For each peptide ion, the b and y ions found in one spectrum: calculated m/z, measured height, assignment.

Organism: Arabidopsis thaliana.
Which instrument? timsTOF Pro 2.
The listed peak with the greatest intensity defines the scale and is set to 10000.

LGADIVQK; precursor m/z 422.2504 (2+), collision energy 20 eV
730.4094 10000 [y7]
357.1768 5186 [b4]
697.3879 4292 [b7]
374.2398 4141 [y3]
487.3239 4141 [y4]
673.3879 2612 [y6]
470.2609 2426 [b5]
602.3508 2313 [y5]

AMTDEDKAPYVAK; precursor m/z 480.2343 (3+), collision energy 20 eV
480.2106 10000 [b9++]
289.1708 7515 [y5++]
618.8090 6699 [y11++]
684.3292 6445 [y12++]
510.7717 5127 [y9++]
776.4665 4771 [y7]
568.2852 4670 [y10++]
577.3344 4619 [y5]
648.3715 4517 [y6]
891.4935 4365 [y8]

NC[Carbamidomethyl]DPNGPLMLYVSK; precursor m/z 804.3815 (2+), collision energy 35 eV
275.0808 10000 [b2]
234.1448 9106 [y2]
658.2250 6689 [b6]
740.4011 6626 [y6]
1333.6820 6240 [y12]
496.2766 5986 [y4]
601.2035 5605 [b5]
390.1078 5288 [b3]
1007.5594 4841 [y9]
1112.4863 4458 [b10]
609.3607 4331 [y5]
999.4023 3884 [b9]
1218.6552 3057 [y11]
333.2133 2166 [y3]
950.5380 701 [y8]

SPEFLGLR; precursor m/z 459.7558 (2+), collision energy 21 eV
345.2245 10000 [y3]
831.4723 6299 [y7]
574.2871 5972 [b5]
734.4196 5454 [y6]
314.1347 5195 [b3]
458.3085 5132 [y4]
605.3770 4934 [y5]

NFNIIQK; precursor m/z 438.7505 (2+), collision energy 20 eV
615.3824 10000 [y5]
262.1186 9775 [b2]
388.2554 6963 [y3]
501.3395 5928 [y4]
762.4509 5557 [y6]
489.2456 5332 [b4]
730.3882 4148 [b6]

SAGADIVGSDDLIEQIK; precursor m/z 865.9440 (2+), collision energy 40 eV
614.3144 10000 [b7]
1117.5735 7017 [y10]
517.2980 5972 [y4]
630.3821 5732 [y5]
402.1619 5356 [b5]
743.4662 5024 [y6]
1216.6420 4739 [y11]
1060.5521 4456 [y9]
515.2460 4265 [b6]
671.3359 4265 [b8]
1444.7529 3745 [y13]
988.4218 2703 [b11]
1329.7261 995 [y12]

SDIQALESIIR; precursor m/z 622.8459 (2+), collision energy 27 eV
316.1503 10000 [b3]
488.3191 8208 [y4]
801.4828 7593 [y7]
929.5414 5615 [y8]
617.3617 5186 [y5]
444.2089 4814 [b4]
730.4457 4260 [y6]
515.2460 2964 [b5]
957.4888 2532 [b9]